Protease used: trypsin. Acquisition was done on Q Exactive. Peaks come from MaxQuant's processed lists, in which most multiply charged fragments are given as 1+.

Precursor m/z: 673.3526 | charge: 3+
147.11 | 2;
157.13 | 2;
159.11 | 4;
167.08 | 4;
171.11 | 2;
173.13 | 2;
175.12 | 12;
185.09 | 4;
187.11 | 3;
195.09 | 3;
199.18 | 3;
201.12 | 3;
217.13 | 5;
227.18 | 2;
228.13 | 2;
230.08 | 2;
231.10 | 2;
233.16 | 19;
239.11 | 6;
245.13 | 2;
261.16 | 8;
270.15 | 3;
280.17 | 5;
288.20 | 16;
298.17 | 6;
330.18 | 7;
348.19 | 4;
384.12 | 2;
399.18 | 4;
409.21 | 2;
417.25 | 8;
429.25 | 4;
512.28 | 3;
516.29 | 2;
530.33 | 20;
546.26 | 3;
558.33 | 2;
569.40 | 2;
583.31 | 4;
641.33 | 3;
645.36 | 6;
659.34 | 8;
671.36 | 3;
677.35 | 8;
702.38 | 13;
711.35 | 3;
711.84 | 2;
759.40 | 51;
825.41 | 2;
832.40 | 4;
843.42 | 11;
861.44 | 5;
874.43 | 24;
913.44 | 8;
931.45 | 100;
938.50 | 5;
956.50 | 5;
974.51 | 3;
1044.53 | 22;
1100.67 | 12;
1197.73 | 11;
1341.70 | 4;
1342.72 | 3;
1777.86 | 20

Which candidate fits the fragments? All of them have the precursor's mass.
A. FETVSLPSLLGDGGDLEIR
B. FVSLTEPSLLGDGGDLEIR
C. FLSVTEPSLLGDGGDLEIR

C, i.e. FLSVTEPSLLGDGGDLEIR. The counts of b and y ions that match are 15 for A, 15 for B and 17 for C.

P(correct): 0.99
Peak annotations: 159.11 (int. SV-CO), 167.08 (int. PS-H2O), 171.11 (int. LG), 173.13 (int. LS-CO), 175.12 (y1), 185.09 (int. PS), 187.11 (int. SV), 199.18 (int. LL-CO), 201.12 (int. LS), 227.18 (int. LL), 230.08 (int. GDG), 231.10 (int. TE), 233.16 (a2), 261.16 (b2), 280.17 (int. PSL-H2O), 288.20 (y2), 298.17 (int. PSL), 330.18 (b3-H2O), 348.19 (b3), 417.25 (y3), 429.25 (b4-H2O), 530.33 (y4), 583.31 (int. PSLLGD), 645.36 (y5), 659.34 (b6-H2O), 671.36 (y13 2+), 677.35 (b6), 702.38 (y6), 759.40 (y7), 843.42 (b8-H2O), 861.44 (b8), 874.43 (y8), 913.44 (y9-H2O), 931.45 (y9), 956.50 (b9-H2O), 974.51 (b9), 1044.53 (y10), 1341.70 (y13)